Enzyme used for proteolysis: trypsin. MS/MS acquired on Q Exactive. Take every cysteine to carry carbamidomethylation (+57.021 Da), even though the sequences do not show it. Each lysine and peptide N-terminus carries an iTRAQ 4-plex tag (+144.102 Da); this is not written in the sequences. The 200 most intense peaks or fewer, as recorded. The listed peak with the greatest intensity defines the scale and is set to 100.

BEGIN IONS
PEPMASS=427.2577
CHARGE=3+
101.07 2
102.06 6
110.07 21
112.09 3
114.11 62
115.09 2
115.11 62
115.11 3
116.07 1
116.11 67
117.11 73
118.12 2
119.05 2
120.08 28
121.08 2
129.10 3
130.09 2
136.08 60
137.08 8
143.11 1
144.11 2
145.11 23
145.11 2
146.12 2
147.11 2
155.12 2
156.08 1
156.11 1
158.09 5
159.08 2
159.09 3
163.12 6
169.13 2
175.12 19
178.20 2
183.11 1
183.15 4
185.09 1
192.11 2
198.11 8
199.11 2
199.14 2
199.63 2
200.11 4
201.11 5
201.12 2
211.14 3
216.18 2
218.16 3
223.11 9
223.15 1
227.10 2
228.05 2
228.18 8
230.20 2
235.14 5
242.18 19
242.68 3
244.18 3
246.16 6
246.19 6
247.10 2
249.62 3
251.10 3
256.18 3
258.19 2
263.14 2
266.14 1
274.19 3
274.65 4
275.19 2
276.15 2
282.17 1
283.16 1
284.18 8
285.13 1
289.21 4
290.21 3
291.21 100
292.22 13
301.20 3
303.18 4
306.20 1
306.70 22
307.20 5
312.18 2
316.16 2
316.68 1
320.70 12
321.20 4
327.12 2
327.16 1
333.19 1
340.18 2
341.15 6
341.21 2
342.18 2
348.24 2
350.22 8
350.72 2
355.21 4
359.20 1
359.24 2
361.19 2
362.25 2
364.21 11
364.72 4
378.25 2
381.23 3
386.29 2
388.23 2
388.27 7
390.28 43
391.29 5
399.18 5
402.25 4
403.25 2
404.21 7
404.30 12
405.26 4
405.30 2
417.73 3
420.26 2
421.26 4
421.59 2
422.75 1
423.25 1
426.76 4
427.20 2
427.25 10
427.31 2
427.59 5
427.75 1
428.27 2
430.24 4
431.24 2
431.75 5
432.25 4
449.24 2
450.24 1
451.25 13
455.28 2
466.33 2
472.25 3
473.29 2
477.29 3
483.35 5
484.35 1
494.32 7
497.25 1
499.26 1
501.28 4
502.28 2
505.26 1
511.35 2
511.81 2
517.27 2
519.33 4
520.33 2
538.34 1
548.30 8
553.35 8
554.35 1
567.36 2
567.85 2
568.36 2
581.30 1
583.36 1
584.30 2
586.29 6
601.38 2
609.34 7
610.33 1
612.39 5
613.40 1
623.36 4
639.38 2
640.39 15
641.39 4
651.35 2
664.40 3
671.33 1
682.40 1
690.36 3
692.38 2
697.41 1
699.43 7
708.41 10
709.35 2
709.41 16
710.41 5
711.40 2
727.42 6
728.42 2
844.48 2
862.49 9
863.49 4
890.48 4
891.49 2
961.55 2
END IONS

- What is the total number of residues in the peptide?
  It has 8 residues.

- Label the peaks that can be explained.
  291.21 (y1), 390.28 (y2), 553.35 (y3), 199.63 (b2++), 511.35 (b3), 256.18 (b3++), 640.39 (b4), 320.70 (b4++), 727.42 (b5), 364.21 (b5++), 890.48 (b6), 274.19 (y1-NH3), 312.18 (y4-NH3++), 961.55 (y7-H2O), 381.23 (b2-NH3), 494.32 (b3-NH3), 623.36 (b4-NH3), 709.41 (b5-H2O), 355.21 (b5-H2O++), 483.35 (a3), 612.39 (a4), 699.43 (a5), 862.49 (a6), 421.26 (precursor-H2O+++), 183.15 (int. PL-CO), 211.14 (int. PL), 223.11 (int. SY-CO), 235.14 (int. YV-CO), 251.10 (int. SY), 263.14 (int. YV), 340.18 (int. PLE), 102.06 (immonium E), 112.09 (immonium R-NH3), 136.08 (immonium Y), 145.11 (whole tag), 114.11 (tag reporter), 115.11 (tag reporter), 115.11 (tag reporter), 116.11 (tag reporter), 117.11 (tag reporter), 118.12 (tag reporter iso1), 137.08 (immonium Y iso1), 292.22 (y1 iso1), 321.20 (b4++ iso1), 364.72 (b5++ iso1), 391.29 (y2 iso1), 421.59 (precursor-H2O+++ iso1), 484.35 (a3 iso1), 554.35 (y3 iso1), 613.40 (a4 iso1), 641.39 (b4 iso1), 710.41 (b5-H2O iso1), 728.42 (b5 iso1), 863.49 (a6 iso1), 891.49 (b6 iso1)

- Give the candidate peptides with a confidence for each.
  RPLESYVK
How sure: 0.99

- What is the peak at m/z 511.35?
  What appears at m/z 511.35 is b3, namely the first 3 residues (RPL), charge 1+.

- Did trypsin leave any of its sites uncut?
  No site was missed.